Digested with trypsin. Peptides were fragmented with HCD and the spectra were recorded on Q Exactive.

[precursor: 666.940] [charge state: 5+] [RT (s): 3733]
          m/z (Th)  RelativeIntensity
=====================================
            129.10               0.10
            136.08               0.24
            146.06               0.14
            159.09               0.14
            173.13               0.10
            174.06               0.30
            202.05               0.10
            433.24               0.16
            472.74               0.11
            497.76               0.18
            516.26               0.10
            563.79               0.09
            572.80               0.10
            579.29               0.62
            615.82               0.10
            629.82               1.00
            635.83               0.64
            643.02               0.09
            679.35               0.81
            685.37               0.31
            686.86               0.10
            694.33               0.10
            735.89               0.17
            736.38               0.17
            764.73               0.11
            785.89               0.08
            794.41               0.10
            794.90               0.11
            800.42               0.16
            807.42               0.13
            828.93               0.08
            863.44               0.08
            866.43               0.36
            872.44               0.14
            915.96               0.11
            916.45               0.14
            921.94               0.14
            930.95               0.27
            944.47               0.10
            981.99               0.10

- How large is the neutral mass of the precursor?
  M = (m/z − 1.00728) × 5 = 3329.664 Da.

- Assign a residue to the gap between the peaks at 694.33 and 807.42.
  gap=113.09; residue=leucine or isoleucine (L/I); residue mass=113.08

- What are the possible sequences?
  #1 FRFNEIHSLNVLEGSW[Dioxidation]VLYELSNYRGR, probability 0.90

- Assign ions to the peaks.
  b10²⁺ at 629.82; b11²⁺ at 679.35; y10²⁺ at 635.83; y9²⁺ at 579.29; y14²⁺ at 866.43; y11²⁺ at 685.37; y15²⁺ at 930.95; immonium Y at 136.08; y8²⁺ at 497.76; b12²⁺ at 735.89; y7²⁺ at 433.24; b13²⁺ at 800.42; b15²⁺ at 872.44; immonium W at 159.09; y15-H2O²⁺ at 921.94; b6 at 807.42; b7²⁺ at 472.74; b5 at 694.33; b7 at 944.47; b9²⁺ at 572.80; b8²⁺ at 516.26; b9-H2O²⁺ at 563.79; y12-NH3²⁺ at 785.89; b15-H2O²⁺ at 863.44; b14²⁺ at 828.93

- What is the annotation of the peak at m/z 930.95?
  m/z 930.95 = y15²⁺; the last 15 residues (EGSWVLYELSNYRGR), charge 2+.

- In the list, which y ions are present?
  y7, y8, y9, y10, y11, y14 and y15.